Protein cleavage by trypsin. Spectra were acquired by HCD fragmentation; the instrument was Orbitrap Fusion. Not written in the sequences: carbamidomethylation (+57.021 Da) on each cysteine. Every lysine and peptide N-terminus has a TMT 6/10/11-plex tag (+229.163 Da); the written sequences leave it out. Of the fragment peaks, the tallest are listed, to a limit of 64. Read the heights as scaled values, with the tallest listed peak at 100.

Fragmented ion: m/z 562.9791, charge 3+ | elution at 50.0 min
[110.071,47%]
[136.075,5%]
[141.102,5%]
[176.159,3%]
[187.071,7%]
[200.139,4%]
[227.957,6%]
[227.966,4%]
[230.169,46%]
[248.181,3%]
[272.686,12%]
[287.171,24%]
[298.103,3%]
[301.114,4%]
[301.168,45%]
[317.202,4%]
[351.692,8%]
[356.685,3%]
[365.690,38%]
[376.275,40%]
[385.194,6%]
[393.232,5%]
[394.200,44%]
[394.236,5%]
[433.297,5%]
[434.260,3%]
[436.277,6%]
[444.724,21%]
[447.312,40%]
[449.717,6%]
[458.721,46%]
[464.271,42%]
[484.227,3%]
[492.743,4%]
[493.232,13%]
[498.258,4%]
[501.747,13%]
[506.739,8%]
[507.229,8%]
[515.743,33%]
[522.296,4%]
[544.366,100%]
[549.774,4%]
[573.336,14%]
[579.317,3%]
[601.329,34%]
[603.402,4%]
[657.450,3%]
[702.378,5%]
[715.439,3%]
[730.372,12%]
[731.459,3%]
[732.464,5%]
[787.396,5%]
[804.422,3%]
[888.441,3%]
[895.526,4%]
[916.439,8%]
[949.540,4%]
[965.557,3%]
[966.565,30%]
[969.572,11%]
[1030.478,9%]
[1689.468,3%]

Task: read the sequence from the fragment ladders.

The neutral mass calculated from the precursor m/z 562.9791 and charge 3+ is 1685.915 Da.

Beginning at water plus a proton (19.018), read the y ions from the C-terminus:
y1 376.275: +357.257 = K(+229.16)
y2 447.312: +71.037 = A
y3 544.366: +97.054 = P
y4 657.450: +113.084 = L/I
MH+ exceeds the last y ion by 1029.47, corresponding to a gap, left open

b-ion ladder, read starting at the N-terminus, from a single proton (1.007):
b1 317.202: +316.195 = S with the terminal +229.16
b2 464.271: +147.069 = F
b3 601.329: +137.058 = H
b4 730.372: +129.043 = E
b5 787.396: +57.024 = G
b6 916.439: +129.043 = E
b7 1030.478: +114.039 = N

Assigned peptide SFHEGENLPAK, theoretical mass 1685.914 Da. The steps do not tell L from I, so the letters chosen there are not shown by the ladders.

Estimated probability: 99%
Fragment ions: y1 = 376.275; y2 = 447.312; y3 = 544.366; y3²⁺ = 272.686; y4 = 657.450; b1 = 317.202; b2 = 464.271; b3 = 601.329; b3²⁺ = 301.168; b4 = 730.372; b4²⁺ = 365.690; b5 = 787.396; b5²⁺ = 394.200; b6 = 916.439; b6²⁺ = 458.721; b7 = 1030.478; b7²⁺ = 515.743; b4-H2O²⁺ = 356.685; b5-H2O²⁺ = 385.194; b6-H2O²⁺ = 449.717; b7-H2O²⁺ = 506.739; b7-NH3²⁺ = 507.229; a2 = 436.277; a3 = 573.336; a4 = 702.378; a6 = 888.441; internal-EG = 187.071; internal-GEN = 301.114; imm. H = 110.071; whole tag = 230.169